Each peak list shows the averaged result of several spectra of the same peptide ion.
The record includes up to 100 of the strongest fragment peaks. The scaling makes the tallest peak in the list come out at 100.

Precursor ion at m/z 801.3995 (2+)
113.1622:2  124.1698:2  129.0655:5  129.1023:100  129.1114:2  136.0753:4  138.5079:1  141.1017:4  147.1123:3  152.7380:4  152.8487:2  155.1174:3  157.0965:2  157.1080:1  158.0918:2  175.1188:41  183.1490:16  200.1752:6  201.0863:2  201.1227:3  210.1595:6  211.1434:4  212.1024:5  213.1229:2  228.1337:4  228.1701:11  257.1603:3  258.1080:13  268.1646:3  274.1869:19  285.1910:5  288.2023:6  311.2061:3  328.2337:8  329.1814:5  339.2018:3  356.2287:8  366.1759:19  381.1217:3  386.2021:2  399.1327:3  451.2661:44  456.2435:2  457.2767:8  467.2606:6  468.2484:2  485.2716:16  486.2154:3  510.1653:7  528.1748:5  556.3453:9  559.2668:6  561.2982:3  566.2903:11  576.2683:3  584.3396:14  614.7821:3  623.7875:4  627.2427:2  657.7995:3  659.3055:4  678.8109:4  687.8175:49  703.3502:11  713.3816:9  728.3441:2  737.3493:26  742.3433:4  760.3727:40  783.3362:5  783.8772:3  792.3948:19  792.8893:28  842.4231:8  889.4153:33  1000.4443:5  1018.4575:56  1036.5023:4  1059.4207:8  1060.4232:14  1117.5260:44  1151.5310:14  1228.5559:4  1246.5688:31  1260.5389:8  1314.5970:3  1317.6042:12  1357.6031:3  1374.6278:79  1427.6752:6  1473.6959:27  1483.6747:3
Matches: {"KVGAEVEEGHDYIR": 0.99}
Formula: C69H108N20O24 | Calculated monoisotopic mass: 1600.7845 Da | Intensity explained: 84% | Order not fixed by the main ion series: none
Labelled peaks:
- int GA, 129.0655
- int VG-CO, 129.1023
- imm R, 129.1114
- imm Y, 136.0753
- int VG, 157.0965
- y(1)-H2O, 157.1080
- y(1)-NH3, 158.0918
- y(1), 175.1188
- a(2), 200.1752
- int AE, 201.0863
- b(2)-H2O, 210.1595
- b(2)-NH3, 211.1434
- int VGA, 228.1337
- b(2), 228.1701
- int GAE, 258.1080
- b(3)-NH3, 268.1646
- b(3), 285.1910
- y(2), 288.2023
- a(4), 328.2337
- b(4)-NH3, 339.2018
- b(4), 356.2287
- y(3), 451.2661
- a(5), 457.2767
- b(5)-H2O, 467.2606
- b(5)-NH3, 468.2484
- b(5), 485.2716
- a(6), 556.3453
- y(9)++, 559.2668
- y(4), 566.2903
- b(11)++, 576.2683
- b(6), 584.3396
- y(10)-H2O++, 614.7821
- y(10)++, 623.7875
- b(12)++, 657.7995
- y(11)++, 659.3055
- y(12)-H2O++, 678.8109
- y(12)++, 687.8175
- y(5), 703.3502
- b(7), 713.3816
- y(13)-H2O++, 728.3441
- y(13)++, 737.3493
- y(6), 760.3727
- precursor-H2O++, 792.3948
- precursor-NH3++, 792.8893
- b(8), 842.4231
- y(7), 889.4153
- y(8)-H2O, 1000.4443
- y(8), 1018.4575
- b(10), 1036.5023
- y(9), 1117.5260
- b(11), 1151.5310
- y(10)-H2O, 1228.5559
- y(10), 1246.5688
- b(12), 1314.5970
- y(11), 1317.6042
- y(12)-NH3, 1357.6031
- y(12), 1374.6278
- b(13), 1427.6752
- y(13), 1473.6959

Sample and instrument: The sample was taken from Escherichia coli. Fragmentation = HCD.